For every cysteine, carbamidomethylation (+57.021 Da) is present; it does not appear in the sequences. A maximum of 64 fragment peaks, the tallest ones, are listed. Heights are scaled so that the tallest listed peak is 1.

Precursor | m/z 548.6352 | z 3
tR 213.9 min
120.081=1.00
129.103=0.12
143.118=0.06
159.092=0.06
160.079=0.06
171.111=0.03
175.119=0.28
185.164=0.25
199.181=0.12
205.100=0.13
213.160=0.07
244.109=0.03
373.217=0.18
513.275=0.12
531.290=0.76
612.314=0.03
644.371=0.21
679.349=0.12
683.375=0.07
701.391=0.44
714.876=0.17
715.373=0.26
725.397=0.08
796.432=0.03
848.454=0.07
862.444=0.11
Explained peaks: immonium F = 120.081; int. GI-CO = 143.118; immonium W = 159.092; int. GI = 171.111; y1 = 175.119; b2 = 244.109; y3 = 373.217; y5-H2O = 513.275; y5 = 531.290; b6 = 612.314; y6 = 644.371; y7-H2O = 683.375; y7 = 701.391; b7 = 725.397; b8 = 796.432; y8 = 848.454
Top candidate: WGIAPSLAFGLGTPTR, 99%
Theoretical neutral mass: 1642.8831 Da
Intensity explained: 71%
Bond coverage: 9 of 15
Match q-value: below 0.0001
From protein: Outer membrane ferric siderophore receptor (PP_0861, Q88PI9)
Protein's organism: Pseudomonas putida

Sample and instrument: Biological source: Pseudomonas putida KT2440. Recorded for this sample: strain: PaW85 (KT2440 isogenic); material: whole cells; genotype: rluA deletion; medium: M9 glucose + casamino acids; time: mid-log phase. The proteins underwent trypsin digestion. Acquired on LTQ Orbitrap XL.